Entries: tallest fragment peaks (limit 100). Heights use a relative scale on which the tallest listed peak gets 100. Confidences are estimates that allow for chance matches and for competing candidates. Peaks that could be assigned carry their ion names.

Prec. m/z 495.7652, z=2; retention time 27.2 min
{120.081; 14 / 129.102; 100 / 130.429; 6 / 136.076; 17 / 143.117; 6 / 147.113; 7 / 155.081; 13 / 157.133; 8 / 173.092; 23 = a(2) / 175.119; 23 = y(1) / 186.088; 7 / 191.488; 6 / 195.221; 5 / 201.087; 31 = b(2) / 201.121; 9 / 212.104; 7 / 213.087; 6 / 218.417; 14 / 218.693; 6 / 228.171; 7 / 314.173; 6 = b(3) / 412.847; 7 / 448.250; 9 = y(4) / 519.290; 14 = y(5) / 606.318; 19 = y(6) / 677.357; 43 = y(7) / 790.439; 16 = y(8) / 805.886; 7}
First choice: AEIASAVSSR, 0.99
Modifications: none | Elemental formula: C40H71N13O16 | Mass error: +1.7 ppm | Explained intensity: 42% | Bond coverage: 6 of 9 | Neutral mass: 989.516 Da | Residues the ladder does not order: A1-E2, V7-S9

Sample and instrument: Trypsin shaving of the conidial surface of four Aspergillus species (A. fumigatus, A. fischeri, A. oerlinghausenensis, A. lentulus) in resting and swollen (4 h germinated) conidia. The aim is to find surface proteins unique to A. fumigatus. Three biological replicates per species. Conditions of this sample: material: conidial surface peptides (trypsin shaving); medium: potato dextrose agar. For digestion, trypsin was used. Spectra were acquired on Q Exactive HF.